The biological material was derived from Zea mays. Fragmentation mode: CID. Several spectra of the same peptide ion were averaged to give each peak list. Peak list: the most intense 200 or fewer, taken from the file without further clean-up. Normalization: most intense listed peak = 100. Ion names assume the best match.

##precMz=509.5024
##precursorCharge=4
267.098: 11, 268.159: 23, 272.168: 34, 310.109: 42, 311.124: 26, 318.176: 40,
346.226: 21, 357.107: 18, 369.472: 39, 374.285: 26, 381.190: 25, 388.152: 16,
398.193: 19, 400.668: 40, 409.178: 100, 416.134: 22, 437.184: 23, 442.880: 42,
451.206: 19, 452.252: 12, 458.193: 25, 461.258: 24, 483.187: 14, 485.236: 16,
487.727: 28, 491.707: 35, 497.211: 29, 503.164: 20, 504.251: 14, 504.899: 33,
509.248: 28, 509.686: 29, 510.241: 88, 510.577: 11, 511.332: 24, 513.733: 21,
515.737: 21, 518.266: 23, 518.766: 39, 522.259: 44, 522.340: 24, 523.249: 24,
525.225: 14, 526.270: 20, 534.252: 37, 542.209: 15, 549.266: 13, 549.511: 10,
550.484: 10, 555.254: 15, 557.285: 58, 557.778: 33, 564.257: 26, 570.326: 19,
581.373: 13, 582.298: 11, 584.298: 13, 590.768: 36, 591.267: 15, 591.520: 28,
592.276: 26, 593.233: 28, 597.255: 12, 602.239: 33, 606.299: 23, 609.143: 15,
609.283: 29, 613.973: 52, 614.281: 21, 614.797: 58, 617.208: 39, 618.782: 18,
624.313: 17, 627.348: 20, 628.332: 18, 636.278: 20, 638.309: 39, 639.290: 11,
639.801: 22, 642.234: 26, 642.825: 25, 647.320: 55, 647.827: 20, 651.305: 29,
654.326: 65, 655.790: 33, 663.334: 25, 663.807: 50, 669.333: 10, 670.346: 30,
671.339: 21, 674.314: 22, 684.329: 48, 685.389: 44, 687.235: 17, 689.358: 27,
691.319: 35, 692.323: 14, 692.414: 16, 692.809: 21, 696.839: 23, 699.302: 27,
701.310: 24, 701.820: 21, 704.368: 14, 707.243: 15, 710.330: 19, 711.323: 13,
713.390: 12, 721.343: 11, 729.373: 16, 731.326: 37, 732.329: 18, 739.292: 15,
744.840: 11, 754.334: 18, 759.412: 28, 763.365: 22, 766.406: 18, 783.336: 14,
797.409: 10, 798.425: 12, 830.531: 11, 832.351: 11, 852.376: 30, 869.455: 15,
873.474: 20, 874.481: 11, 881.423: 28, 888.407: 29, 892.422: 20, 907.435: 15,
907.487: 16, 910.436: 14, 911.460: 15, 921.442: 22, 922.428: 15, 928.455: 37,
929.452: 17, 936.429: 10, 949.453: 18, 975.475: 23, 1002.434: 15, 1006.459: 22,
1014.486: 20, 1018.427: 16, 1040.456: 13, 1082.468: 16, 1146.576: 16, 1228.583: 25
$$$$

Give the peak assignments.
627.348: y_5
1014.486: y_8 +SYH
557.285: y_9 2+ +V
1228.583: y_10 +D
614.797: y_10 2+
663.334: y_11 2+ +P
310.109: b_3 +DHG
409.178: b_4 +V
522.259: b_5 +I
609.283: b_6 +S
710.330: b_7 +T
922.428: b_9 +PD
636.278: b_12 2+ +VSY
910.436: y_7-NH3
606.299: y_10-NH3 2+
654.326: y_11-H2O 2+
504.251: b_5-H2O
557.778: y_9 2+ iso1
711.323: b_7 iso1

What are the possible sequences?
  DHGVISTPDVSYHHITEK, 0.99

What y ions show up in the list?
y5, y8, y9, y10 and y11.

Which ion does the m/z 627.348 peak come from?
You are looking at y_5 at m/z 627.348, which corresponds to the last 5 residues (HITEK), charge 1+.

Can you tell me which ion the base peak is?
m/z 409.178 is due to b_4, that is, the first 4 residues (DHGV), charge 1+.